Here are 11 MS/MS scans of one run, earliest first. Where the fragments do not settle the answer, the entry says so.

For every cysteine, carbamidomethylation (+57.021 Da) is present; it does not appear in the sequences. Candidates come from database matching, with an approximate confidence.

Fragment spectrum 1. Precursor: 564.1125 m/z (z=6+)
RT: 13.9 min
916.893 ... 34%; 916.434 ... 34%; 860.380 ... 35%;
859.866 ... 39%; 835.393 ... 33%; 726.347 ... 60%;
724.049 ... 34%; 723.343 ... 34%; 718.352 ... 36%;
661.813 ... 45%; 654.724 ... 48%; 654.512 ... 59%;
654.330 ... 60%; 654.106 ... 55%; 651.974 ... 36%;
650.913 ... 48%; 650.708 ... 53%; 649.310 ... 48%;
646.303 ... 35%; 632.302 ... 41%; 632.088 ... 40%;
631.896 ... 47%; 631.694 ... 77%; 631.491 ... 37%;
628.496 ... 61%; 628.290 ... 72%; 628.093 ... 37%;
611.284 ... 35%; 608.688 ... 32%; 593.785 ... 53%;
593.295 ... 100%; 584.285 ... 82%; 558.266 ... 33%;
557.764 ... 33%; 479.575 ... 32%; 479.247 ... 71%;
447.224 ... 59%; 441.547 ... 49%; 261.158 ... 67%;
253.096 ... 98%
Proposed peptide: IIDHSHSDGLHTIHEHDLHAAAHNHHGENK
Reliability: 90%
Assigned peaks: y(11)^2 at 593.295; y(5) at 584.285; y(13)^3 at 479.247; y(2) at 261.158; y(4) at 447.224; y(12)^3 at 441.547; y(12)^2 at 661.813; y(17)^3 at 651.974; y(13)^2 at 718.352; y(19)^3 at 723.343; y(10)^2 M+1 at 558.266; y(10)^2 at 557.764; y(7) at 835.393

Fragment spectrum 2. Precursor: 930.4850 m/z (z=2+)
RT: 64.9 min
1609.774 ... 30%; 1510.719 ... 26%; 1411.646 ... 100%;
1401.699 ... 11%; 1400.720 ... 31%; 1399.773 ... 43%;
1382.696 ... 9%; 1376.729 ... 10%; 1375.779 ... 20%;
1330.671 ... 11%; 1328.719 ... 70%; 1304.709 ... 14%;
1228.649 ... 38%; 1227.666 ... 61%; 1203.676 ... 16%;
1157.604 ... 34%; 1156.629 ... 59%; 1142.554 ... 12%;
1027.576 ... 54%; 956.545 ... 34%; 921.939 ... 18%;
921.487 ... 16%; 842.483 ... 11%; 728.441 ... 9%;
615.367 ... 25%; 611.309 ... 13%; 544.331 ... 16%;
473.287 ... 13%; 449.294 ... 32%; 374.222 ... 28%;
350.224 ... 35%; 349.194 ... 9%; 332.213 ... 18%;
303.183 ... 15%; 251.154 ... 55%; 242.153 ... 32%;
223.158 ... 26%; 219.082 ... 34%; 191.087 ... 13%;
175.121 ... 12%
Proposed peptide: HLVVPGDTITTDTGFMR
Reliability: 90%
Assigned peaks: y(13) at 1411.646; b(2) at 251.154; b(3) at 350.224; b(4) at 449.294; y(15) at 1609.774; y(14) at 1510.719; a(2) at 223.158; b(3)-H2O at 332.213; p-NH3^2 at 921.939; p-H2O^2 at 921.487; y(5) at 611.309; y(10) at 1142.554; y(1) at 175.121

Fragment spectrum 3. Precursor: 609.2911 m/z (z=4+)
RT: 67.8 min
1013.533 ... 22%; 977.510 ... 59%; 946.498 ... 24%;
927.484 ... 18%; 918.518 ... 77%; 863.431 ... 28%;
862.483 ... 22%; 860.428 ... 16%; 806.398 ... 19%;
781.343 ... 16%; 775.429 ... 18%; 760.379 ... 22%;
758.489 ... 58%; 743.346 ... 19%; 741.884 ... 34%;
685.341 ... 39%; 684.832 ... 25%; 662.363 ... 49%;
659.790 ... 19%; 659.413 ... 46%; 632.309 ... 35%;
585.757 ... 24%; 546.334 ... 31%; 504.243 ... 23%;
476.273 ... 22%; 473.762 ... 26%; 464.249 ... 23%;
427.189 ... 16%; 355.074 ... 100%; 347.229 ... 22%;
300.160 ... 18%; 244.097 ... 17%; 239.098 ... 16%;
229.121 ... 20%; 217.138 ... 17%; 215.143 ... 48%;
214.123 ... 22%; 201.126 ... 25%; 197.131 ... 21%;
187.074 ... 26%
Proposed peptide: ITDCFHCHVFPFLQQEEAR
Reliability: 60%
Assigned peaks: b(2) at 215.143; y(5) at 632.309; y(12)-H2O^2 at 741.884; y(4) at 504.243; b(2)-H2O at 197.131; y(6)-NH3 at 743.346; b(12)^2 at 781.343

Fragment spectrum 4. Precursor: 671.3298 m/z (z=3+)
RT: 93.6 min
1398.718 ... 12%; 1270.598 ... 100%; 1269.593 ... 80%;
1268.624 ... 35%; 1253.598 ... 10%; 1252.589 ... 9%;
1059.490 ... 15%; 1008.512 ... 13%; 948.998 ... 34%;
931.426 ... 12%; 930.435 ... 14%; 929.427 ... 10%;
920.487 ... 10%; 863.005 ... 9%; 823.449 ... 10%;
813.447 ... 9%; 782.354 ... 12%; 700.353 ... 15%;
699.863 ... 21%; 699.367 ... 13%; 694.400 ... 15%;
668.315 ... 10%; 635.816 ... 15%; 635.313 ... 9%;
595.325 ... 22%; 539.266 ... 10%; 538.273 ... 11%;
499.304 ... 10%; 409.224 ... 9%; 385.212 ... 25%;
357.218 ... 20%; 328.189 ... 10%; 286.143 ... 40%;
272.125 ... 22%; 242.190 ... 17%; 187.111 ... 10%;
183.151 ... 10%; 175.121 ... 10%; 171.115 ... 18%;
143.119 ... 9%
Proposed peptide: VADEMDVMLGQEVGYSIR
Reliability: 90%
Assigned peaks: b(3) at 286.143; y(5) at 595.325; b(2) at 171.115; y(6) at 694.400; y(9) at 1008.512; y(7) at 823.449; y(1) at 175.121; a(2) at 143.119

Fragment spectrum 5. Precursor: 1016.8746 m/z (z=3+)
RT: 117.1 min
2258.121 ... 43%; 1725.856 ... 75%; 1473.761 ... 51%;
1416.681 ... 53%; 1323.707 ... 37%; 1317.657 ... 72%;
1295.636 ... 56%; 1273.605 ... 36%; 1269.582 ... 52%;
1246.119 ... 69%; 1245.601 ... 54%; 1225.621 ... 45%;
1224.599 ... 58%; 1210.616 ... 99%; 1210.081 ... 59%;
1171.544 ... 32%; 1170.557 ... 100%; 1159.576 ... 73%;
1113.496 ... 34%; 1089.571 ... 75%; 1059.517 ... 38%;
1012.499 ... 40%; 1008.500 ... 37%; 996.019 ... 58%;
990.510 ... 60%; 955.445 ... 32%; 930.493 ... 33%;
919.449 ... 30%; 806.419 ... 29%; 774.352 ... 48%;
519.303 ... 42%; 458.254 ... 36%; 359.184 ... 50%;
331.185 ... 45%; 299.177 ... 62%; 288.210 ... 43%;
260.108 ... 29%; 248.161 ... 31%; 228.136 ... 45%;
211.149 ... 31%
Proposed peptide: VGAAISMTYITSKPIVFVGTGQTYCDLR
Reliability: 90%
Assigned peaks: y(15) at 1725.856; y(20)^2 at 1159.576; b(4) at 299.177; y(12) at 1416.681; y(11) at 1269.582; b(3) at 228.136; y(2) at 288.210; y(18)-H2O^2 at 1012.499; b(13) at 1323.707; y(9) at 1113.496; y(7) at 955.445

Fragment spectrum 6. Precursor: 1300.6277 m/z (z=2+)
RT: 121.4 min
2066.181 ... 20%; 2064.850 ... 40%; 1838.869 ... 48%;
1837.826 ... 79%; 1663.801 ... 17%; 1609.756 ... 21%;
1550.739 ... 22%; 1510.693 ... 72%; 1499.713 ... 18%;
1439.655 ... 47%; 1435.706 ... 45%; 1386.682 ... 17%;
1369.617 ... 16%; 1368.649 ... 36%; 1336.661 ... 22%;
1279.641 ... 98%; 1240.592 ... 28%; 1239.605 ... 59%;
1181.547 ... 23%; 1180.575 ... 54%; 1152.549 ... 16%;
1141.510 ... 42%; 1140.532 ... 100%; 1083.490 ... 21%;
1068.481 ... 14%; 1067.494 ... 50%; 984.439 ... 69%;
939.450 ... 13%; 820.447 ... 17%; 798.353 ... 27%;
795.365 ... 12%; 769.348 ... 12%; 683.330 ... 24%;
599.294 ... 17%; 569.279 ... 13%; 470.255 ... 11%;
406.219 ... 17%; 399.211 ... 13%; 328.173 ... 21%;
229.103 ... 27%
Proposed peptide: TDSEDNPQTLLFSATCPQWVYK
Reliability: 60%
Assigned peaks: y(19)-NH3^2 at 1140.532; y(10) at 1239.605; y(11)-H2O at 1368.649; y(12) at 1499.713; y(6) at 820.447; y(9) at 1152.549; y(11)-NH3 at 1369.617
Further peaks fit a co-eluting peptide: IQAEHSESGQLVGVDLNTGEPMVAAEVGVWDNYCVK (3+), giving y(4) at 569.279; b(7) at 795.365; y(8) at 1083.490; y(12) at 1439.655; y(13) at 1510.693; b(15) at 1550.739

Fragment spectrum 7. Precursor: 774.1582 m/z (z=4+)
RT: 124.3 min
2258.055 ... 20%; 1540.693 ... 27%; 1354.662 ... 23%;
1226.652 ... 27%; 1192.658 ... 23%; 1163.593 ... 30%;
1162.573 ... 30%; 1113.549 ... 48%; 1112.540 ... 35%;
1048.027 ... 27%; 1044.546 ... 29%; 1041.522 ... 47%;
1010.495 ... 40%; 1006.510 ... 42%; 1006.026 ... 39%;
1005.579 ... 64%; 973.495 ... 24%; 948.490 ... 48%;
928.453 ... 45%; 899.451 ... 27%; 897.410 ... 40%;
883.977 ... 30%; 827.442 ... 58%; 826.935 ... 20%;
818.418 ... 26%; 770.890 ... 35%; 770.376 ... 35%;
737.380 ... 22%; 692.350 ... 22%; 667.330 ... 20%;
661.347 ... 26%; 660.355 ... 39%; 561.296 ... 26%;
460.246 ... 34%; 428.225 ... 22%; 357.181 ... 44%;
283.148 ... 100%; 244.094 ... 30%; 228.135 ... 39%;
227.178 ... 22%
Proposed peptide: KILGQEGDASYLASEISTWDGVIVTPSEK
Reliability: 60%
Assigned peaks: y(6) at 660.355; y(4) at 460.246; b(11) at 1162.573; y(10) at 1044.546; y(19)^2 at 1048.027; y(5) at 561.296

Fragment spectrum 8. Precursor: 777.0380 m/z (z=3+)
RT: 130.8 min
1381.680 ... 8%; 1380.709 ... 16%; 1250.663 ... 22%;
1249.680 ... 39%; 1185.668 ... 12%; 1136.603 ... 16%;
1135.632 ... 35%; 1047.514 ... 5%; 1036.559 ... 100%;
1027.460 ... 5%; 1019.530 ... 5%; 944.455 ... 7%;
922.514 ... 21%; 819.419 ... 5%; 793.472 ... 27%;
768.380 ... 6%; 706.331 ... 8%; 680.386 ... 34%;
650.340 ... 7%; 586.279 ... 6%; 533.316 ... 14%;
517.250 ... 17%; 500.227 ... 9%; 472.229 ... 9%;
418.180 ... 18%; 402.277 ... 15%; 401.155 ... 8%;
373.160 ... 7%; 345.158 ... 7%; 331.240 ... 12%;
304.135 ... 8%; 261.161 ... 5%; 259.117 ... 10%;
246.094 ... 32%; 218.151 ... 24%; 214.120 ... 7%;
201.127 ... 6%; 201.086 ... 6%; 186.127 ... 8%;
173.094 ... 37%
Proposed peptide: HDAVYGPADTMVQYMELFNK
Reliability: 60%
Assigned peaks: y(7) at 944.455; y(5) at 650.340; b(10) at 1027.460; y(2) at 261.161

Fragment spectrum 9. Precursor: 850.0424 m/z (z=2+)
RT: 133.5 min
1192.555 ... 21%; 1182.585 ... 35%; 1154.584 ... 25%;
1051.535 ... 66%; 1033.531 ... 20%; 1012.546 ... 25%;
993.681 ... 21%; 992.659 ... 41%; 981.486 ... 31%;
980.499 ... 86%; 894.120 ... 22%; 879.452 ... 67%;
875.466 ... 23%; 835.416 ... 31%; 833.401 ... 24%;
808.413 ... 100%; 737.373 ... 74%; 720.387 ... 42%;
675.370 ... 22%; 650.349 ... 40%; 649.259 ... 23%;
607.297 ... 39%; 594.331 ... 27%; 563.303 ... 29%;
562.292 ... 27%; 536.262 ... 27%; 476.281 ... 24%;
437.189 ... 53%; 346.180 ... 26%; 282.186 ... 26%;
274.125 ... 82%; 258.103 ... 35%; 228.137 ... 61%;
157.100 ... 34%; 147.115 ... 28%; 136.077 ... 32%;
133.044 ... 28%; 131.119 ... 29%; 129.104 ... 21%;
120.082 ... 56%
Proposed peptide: LTEHLIPLLPQLLAK
Reliability: 60%
Assigned peaks: y(9) at 992.659; y(1) at 147.115; b(5) at 594.331; y(1)-H2O at 129.104

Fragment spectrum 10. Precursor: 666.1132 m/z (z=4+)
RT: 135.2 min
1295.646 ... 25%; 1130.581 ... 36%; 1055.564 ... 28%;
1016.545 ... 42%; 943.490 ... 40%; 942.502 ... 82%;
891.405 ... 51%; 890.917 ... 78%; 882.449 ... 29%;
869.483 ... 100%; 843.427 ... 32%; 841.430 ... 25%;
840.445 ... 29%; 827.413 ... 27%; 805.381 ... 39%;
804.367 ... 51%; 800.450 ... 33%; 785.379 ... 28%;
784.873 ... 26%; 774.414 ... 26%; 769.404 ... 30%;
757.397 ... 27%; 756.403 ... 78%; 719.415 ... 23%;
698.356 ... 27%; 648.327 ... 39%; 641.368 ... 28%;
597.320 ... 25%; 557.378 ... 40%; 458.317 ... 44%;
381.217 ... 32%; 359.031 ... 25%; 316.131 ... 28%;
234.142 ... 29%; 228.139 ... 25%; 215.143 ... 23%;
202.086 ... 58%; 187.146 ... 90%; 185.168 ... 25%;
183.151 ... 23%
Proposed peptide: DSLREELVITPLPSGDVAATFQFR
Reliability: 90%
Assigned peaks: b(8) at 942.502; y(12)^2 at 648.327; b(7) at 843.427; y(6) at 769.404; y(7) at 840.445; b(9) at 1055.564; y(5) at 698.356; y(4) at 597.320; y(12) at 1295.646

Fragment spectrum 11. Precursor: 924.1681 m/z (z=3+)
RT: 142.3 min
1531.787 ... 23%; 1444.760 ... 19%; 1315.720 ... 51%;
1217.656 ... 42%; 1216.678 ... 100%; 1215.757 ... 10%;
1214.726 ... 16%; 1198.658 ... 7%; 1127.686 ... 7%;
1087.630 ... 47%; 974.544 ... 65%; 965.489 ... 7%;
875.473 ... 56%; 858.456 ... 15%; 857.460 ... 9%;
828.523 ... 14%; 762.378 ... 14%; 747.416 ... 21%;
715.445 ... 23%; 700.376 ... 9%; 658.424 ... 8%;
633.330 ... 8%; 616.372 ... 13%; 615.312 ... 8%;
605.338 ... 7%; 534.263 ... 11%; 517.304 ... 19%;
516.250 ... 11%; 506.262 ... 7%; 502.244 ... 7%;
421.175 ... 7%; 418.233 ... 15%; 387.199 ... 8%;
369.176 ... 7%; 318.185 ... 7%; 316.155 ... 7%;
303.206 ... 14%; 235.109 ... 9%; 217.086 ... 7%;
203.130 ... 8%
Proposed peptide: AYSSWPTYPQLYVSGELIGGLDIIK
Reliability: 60%
Assigned peaks: y(22)-NH3^2 at 1216.678; y(7) at 715.445; y(12) at 1214.726; y(8) at 828.523; b(2) at 235.109; y(6) at 658.424; y(11) at 1127.686

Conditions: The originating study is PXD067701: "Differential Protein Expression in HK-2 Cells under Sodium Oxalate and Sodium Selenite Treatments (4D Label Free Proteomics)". Taxon: Homo sapiens. The sample: strain: HK-2; material: cells. Digested with trypsin. Spectra were recorded on Q Exactive using HCD fragmentation.